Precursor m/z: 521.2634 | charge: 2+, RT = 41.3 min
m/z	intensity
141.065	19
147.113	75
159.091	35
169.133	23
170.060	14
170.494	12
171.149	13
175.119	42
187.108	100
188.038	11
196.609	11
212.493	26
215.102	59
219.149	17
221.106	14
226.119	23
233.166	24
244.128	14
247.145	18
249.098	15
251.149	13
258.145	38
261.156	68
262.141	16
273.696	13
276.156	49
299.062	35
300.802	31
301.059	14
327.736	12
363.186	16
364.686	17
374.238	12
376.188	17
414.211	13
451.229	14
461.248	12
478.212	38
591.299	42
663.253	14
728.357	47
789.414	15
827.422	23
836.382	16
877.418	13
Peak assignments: 147.113: y1 +K | 276.156: y2 +E | 363.186: y3 +S | 478.212: y4 +D | 591.299: y5 +I | 728.357: y6 +H | 364.686: y6(2+) | 827.422: y7 +V | 414.211: y7(2+) | 215.102: b2 +DV | 451.229: b4 +VH | 226.119: b4(2+) | 258.145: y2-H2O | 877.418: b8-H2O | 187.108: a2 | 251.149: internal HI
Assignment: DVVHIDSEK (confidence 99%)
Modifications: none | Mass error: -1.5 ppm | Intensity explained: 50% | Bond coverage: 7 of 8 | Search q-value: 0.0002 | Protein match: Protein disulfide-isomerase A5 (Pdia5, Q5I0H9) | Position in protein: 150-158 | Species: Rattus norvegicus

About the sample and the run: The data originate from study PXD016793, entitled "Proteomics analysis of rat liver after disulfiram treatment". Sample source (organism): Rattus norvegicus. Experimental condition: strain: Sprague-Dawley; material: liver; treatment: disulfiram; dose: 100 mg/kg body weight; medium: standard diet; time: 12 weeks. Protease for the digest: trypsin. Note that the data were acquired on Q Exactive with HCD fragmentation.